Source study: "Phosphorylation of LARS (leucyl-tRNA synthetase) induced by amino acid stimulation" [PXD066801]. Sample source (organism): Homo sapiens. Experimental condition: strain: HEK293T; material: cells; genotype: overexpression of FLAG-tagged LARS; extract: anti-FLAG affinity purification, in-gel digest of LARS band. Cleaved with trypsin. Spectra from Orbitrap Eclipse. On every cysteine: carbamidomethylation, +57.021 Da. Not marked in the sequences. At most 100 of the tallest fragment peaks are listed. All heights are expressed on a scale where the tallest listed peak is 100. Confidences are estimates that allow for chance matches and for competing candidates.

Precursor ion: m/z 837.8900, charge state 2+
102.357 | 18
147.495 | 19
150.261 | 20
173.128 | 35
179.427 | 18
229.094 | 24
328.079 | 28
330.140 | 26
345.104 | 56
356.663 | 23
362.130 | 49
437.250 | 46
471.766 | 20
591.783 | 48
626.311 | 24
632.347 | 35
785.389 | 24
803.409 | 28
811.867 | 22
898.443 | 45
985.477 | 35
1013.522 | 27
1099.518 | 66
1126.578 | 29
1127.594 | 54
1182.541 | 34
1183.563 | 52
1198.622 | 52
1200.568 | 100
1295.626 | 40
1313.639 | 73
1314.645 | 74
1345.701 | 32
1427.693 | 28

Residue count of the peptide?
15 amino acid residues.

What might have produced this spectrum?
#1 SIVHPSYNSNTLNND - very strong, 99%

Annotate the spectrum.
362.130: y3, 437.250: b4, 898.443: b8, 985.477: b9, 1099.518: b10, 1200.568: b11, 1313.639: b12, 1427.693: b13, 345.104: y3-NH3, 591.783: b11-H2O++, 1295.626: b12-H2O, 173.128: a2, 229.094: int. NN, 1314.645: b12 isotope

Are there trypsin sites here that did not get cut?
Count: 0.